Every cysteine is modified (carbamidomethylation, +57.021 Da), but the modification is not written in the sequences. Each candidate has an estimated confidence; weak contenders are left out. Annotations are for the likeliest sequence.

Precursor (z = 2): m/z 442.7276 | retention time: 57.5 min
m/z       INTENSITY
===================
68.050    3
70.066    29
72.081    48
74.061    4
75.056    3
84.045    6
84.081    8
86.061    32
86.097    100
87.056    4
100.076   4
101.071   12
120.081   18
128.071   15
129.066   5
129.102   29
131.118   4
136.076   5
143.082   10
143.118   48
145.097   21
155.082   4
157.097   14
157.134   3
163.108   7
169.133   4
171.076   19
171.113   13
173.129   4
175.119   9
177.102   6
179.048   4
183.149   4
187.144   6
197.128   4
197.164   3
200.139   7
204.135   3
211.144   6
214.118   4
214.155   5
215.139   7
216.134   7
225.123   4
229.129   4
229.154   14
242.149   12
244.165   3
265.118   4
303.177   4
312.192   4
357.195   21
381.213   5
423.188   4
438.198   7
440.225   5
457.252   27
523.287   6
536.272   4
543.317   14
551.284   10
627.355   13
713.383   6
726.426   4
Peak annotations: none made
Suggested sequence: unidentified
Observed mass: 883.441 Da

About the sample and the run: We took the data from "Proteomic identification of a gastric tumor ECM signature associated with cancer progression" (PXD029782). This sample is of Homo sapiens origin. Sample conditions: material: normal distant gastric mucosa ECM (decellularized); clinical group: gastric adenocarcinoma patient. The digestion used trypsin. Instrument = Q Exactive; fragmentation = HCD.